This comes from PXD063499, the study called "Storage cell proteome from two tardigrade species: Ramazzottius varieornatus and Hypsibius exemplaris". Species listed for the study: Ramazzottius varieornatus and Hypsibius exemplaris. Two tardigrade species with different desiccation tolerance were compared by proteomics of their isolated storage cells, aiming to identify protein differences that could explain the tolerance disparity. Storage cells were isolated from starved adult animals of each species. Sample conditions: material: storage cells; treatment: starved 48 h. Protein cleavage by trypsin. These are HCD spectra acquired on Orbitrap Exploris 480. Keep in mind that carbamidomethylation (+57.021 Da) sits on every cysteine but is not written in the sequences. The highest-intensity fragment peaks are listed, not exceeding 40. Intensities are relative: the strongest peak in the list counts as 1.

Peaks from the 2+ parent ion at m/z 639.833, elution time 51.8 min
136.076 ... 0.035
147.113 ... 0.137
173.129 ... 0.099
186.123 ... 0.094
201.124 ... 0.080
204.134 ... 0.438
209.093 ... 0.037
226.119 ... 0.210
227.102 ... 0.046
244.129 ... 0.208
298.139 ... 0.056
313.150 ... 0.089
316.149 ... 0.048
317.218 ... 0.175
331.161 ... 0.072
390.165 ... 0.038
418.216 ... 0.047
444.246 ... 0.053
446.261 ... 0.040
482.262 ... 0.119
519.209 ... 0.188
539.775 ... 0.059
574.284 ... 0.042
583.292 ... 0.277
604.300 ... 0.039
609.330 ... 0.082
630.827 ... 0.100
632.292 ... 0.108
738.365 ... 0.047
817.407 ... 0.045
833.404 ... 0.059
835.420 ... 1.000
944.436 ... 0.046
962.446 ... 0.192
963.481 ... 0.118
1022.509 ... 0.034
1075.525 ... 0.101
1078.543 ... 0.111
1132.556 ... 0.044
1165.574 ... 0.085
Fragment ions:
imm Y: 136.076
y1: 147.113
a2: 173.129
y2-18: 186.123
b2: 201.124
y2: 204.134
PE-18 internal: 209.093
PE internal: 227.102
DK internal: 244.129
b3-18: 298.139
SDK-18 internal: 313.150
b3: 316.149
y3: 317.218
SDK internal: 331.161
PEY internal: 390.165
y7(2+): 418.216
b4: 444.246
y4: 446.261
y8(2+): 482.262
PEYE internal: 519.209
y9(2+): 539.775
y10-18(2+): 574.284
y10(2+): 583.292
y5: 609.330
precursor-18(2+): 630.827
PEYEI internal: 632.292
y6: 738.365
y7-18: 817.407
b7: 833.404
y7: 835.420
b8-18: 944.436
b8: 962.446
b9: 1075.525
y9: 1078.543
b10: 1132.556
y10: 1165.574
Rank 1: LSDKPEYEIGK
Est. probability: 0.99
Explained intensity: 92% | Bond coverage: 10 of 10 | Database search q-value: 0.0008 | Cleavage: one end was not made by the enzyme